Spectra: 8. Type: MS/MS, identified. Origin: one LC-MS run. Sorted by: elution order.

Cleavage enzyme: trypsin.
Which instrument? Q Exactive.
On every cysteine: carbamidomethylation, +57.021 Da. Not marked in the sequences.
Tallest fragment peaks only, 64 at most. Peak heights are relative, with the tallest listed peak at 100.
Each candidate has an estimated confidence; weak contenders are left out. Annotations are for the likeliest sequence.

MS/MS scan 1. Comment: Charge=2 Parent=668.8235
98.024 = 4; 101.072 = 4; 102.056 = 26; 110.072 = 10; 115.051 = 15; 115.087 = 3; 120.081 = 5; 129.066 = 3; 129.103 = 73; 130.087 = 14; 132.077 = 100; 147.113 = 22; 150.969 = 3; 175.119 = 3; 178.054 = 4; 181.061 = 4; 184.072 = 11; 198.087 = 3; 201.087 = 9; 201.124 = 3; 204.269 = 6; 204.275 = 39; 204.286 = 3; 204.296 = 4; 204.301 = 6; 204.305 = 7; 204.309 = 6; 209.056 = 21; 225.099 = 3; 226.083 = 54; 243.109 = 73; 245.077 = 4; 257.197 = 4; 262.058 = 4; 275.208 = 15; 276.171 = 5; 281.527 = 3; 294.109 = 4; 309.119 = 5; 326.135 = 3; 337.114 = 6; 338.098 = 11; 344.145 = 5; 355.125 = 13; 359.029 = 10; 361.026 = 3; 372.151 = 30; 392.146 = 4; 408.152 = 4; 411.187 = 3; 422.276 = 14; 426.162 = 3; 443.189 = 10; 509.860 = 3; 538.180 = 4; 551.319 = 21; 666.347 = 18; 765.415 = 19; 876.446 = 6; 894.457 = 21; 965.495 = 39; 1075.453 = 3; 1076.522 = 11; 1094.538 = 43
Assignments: 147.11 = y1 +K | 275.21 = y2 +K | 422.28 = y3 +F | 551.32 = y4 +E | 666.35 = y5 +D | 765.42 = y6 +V | 894.46 = y7 +E | 965.50 = y8 +A | 1094.54 = y9 +E | 243.11 = b2 +NQ | 372.15 = b3 +E | 443.19 = b4 +A | 129.10 = y1-H2O | 130.09 = y1-NH3 | 257.20 = y2-H2O | 876.45 = y7-H2O | 1076.52 = y9-H2O | 225.10 = b2-H2O | 226.08 = b2-NH3 | 355.13 = b3-NH3 | 426.16 = b4-NH3 | 201.09 = int. EA | 245.08 = int. DE | 276.17 = int. FK | 326.14 = int. EVD-H2O | 344.15 = int. EVD | 392.15 = int. DEF | 101.07 = imm(Q) | 102.06 = imm(E) | 120.08 = imm(F)
ID: NQEAEVDEFKK
Confidence: 0.99
Next best: none

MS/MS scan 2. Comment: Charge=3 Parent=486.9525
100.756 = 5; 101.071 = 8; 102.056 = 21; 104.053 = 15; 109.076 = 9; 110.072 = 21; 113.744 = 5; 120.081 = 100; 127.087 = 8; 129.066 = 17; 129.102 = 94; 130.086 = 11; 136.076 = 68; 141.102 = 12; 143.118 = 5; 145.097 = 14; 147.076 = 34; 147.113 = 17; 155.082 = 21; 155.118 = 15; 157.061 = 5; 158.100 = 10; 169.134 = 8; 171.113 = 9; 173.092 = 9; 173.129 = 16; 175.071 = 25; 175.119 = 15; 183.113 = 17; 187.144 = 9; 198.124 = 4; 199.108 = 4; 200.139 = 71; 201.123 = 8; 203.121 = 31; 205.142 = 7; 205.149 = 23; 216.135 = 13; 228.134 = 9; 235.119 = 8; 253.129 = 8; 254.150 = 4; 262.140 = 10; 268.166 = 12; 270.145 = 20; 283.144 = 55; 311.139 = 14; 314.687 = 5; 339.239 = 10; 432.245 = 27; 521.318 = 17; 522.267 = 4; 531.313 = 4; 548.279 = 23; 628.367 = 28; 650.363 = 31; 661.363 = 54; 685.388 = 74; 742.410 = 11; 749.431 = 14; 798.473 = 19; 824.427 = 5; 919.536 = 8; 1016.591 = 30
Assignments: 147.11 = y1 +K | 521.32 = y4 +AFR | 650.36 = y5 +E | 749.43 = y6 +V | 919.54 = y8 +GL | 1016.59 = y9 +P | 228.13 = b2 +NI | 129.10 = y1-H2O | 130.09 = y1-NH3 | 200.14 = a2 | 268.17 = int. PGL | 102.06 = imm(E) | 120.08 = imm(F)
ID: NISKPGLVEAFRK
Confidence: 0.99
Next best: none

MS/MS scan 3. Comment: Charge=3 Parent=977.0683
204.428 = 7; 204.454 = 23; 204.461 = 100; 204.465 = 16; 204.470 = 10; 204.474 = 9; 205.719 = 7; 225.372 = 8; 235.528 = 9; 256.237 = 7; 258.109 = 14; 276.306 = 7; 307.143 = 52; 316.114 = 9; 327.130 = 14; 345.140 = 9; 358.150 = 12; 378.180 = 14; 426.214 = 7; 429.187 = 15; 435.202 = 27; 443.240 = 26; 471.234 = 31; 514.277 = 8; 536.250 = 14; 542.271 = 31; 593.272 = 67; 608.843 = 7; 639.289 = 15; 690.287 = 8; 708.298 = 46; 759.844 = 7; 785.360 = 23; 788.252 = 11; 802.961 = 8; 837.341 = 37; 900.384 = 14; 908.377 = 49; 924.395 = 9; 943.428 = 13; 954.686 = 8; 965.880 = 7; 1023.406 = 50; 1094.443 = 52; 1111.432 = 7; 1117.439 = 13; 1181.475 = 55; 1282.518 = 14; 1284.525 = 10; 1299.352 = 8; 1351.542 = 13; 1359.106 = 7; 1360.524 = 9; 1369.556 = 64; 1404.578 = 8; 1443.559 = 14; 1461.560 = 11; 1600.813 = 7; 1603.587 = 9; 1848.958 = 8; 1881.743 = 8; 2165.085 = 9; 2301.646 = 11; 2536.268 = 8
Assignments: 307.14 = y2 +CK | 378.18 = y3 +A | 435.20 = y4 +G | 536.25 = y5 +T | 593.27 = y6 +G | 708.30 = y7 +D | 837.34 = y8 +E | 908.38 = y9 +A | 1023.41 = y10 +D | 1094.44 = y11 +A | 1181.48 = y12 +S | 1282.52 = y13 +T | 1369.56 = y14 +S | 1351.54 = y26 2+ | 471.23 = b5 | 542.27 = b6 +A | 785.36 = b8 +NE | 900.38 = b9 +D | 1117.44 = b11 +GC | 1360.52 = b13 +QD | 1461.56 = b14 +T | 690.29 = y7-H2O | 639.29 = b7-NH3 | 1443.56 = b14-H2O | 443.24 = a5 | 514.28 = a6 | 258.11 = int. ADA | 316.11 = int. DAE | 327.13 = int. QDT-H2O | 345.14 = int. QDT | 358.15 = int. GGGW | 429.19 = int. GWAN
ID: IGGGWANEDGCQDTVSTSADAEDGTGACK
Confidence: 0.99
Next best: none

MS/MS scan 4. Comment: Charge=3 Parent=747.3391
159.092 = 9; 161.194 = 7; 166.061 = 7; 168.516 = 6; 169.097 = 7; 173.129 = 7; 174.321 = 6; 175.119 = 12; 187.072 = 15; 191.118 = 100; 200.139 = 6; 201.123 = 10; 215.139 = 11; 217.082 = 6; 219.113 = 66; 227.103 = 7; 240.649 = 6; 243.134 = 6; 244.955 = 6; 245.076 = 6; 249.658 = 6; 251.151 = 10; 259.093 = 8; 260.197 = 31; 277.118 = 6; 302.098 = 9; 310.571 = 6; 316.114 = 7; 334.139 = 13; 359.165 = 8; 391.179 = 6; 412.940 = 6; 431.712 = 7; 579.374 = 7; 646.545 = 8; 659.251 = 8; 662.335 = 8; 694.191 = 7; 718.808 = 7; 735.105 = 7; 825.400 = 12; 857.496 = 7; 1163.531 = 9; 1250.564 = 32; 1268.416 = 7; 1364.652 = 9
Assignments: 260.20 = y2 +IK | 662.34 = y6 | 825.40 = y7 +Y | 1163.53 = y10 +SNH | 1250.56 = y11 +S | 219.11 = b2 +FA | 334.14 = b3 +D | 191.12 = a2 | 173.13 = int. LS-CO | 187.07 = int. AD | 201.12 = int. LS | 215.14 = int. EL-CO | 217.08 = int. DE-CO | 243.13 = int. EL | 245.08 = int. DE | 259.09 = int. EE | 302.10 = int. ADD | 316.11 = int. GEE
ID: FADDGEELLSSNHYASDEIK
Confidence: 0.90
Next best: none

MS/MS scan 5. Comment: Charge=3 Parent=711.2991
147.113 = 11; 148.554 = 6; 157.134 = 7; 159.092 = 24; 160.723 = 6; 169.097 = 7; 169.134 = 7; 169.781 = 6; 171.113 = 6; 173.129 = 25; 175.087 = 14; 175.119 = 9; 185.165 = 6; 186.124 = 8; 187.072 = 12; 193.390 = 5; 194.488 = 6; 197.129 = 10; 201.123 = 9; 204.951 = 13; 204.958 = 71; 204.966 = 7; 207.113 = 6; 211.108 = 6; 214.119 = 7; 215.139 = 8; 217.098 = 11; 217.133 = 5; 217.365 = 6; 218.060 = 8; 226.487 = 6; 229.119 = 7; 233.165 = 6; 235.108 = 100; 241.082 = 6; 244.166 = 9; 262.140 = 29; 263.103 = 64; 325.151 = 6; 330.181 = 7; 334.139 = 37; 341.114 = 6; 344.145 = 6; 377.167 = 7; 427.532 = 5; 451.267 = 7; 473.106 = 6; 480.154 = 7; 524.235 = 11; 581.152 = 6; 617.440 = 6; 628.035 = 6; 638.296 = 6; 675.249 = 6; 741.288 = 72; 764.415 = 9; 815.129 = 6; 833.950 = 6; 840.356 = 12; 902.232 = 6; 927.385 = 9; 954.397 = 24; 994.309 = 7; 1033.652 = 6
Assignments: 147.11 = y1 +K | 262.14 = y2 +D | 377.17 = y3 +D | 524.24 = y4 +F | 741.29 = y6 +GC | 840.36 = y7 +V | 954.40 = y8 +N | 263.10 = b2 +DF | 334.14 = b3 +A | 235.11 = a2 | 186.12 = int. VN-CO | 187.07 = int. GE | 201.12 = int. LD-CO | 214.12 = int. VN | 218.06 = int. GC | 229.12 = int. LD | 344.15 = int. LDD | 480.15 = int. GCFD
ID: DFALDDSGEEVNVGCFDDK
Confidence: 0.99
Next best: none

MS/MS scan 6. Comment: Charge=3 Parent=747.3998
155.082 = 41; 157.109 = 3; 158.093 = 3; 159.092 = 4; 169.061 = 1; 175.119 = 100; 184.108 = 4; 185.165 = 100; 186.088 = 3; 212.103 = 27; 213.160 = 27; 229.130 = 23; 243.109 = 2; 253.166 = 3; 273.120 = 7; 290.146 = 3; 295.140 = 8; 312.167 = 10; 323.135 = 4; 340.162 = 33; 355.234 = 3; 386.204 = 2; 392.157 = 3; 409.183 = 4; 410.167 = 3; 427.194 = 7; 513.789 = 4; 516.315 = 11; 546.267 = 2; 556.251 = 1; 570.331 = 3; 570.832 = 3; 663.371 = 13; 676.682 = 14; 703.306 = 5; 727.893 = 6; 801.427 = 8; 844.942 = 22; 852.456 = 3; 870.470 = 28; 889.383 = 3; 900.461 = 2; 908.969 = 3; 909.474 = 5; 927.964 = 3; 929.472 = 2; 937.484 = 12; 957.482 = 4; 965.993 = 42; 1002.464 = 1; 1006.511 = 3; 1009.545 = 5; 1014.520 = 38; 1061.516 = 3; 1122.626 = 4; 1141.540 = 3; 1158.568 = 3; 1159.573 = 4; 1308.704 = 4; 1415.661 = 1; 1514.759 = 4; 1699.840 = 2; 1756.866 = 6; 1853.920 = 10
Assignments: 175.12 = y1 +R | 290.15 = y2 +D | 516.32 = y4 +LL | 870.47 = y7 +PQE | 513.79 = y8 2+ +R | 570.33 = y9 2+ +L | 663.37 = y10 2+ +W | 727.89 = y11 2+ +E | 801.43 = y12 2+ +F | 844.94 = y13 2+ +S | 908.97 = y14 2+ +Q | 937.48 = y15 2+ +G | 965.99 = y16 2+ +G | 1014.52 = y17 2+ +P | 676.68 = y17 3+ | 213.16 = b2 +VL | 157.11 = y1-H2O | 158.09 = y1-NH3 | 273.12 = y2-NH3 | 386.20 = y3-NH3 | 852.46 = y7-H2O | 1009.55 = y8-NH3 | 1122.63 = y9-NH3 | 1308.70 = y10-NH3 | 900.46 = y14-NH3 2+ | 957.48 = y16-NH3 2+ | 185.17 = a2 | 155.08 = int. PG | 186.09 = int. GQ | 212.10 = int. PGG | 243.11 = int. GGQ | 340.16 = int. PGGQ | 427.19 = int. PGGQS | 159.09 = imm(W) | 570.83 = y9 2+ isotope | 909.47 = y14 2+ isotope
ID: VLPGGQSFEWLRPQELLDR
Confidence: 0.99
Next best: none

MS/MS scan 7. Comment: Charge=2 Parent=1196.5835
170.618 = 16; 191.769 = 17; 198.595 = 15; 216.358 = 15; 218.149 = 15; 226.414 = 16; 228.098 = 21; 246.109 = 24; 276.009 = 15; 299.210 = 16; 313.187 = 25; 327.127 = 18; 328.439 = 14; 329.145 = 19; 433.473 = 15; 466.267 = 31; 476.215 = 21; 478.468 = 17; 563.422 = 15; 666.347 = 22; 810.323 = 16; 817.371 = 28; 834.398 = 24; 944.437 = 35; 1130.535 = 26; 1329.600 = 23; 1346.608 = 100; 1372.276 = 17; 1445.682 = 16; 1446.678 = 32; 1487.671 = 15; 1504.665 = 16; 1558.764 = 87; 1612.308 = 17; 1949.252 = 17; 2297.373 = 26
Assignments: 218.15 = y2 +AK | 466.27 = y4 +TF | 666.35 = y6 +AE | 944.44 = y8 +DY | 1130.54 = y10 +SV | 1346.61 = y12 +TD | 1445.68 = y13 +V | 1558.76 = y14 +L | 246.11 = b3 +SGT | 834.40 = b8 | 228.10 = b3-H2O | 817.37 = b8-NH3 | 329.15 = int. DNV | 476.22 = int. FDNV
ID: SGTIFDNVLVTDSVDYAETFAK
Confidence: 0.90
Next best: none

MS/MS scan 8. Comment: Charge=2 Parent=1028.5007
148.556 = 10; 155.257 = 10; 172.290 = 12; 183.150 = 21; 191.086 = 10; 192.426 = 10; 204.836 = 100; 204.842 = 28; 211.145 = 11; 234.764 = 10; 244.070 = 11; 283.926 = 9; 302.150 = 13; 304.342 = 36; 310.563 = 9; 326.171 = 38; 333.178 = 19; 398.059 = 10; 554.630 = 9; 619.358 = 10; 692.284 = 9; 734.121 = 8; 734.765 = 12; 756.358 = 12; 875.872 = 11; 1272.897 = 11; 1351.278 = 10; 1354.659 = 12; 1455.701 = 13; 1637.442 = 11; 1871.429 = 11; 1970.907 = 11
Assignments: 333.18 = y3 +ADK | 756.36 = y6 +EFF | 1354.66 = y11 | 1455.70 = y12 +T | 302.15 = b3 +GFP
ID: GFPLDATIDQLEEFFADK
Confidence: 0.90
Next best: none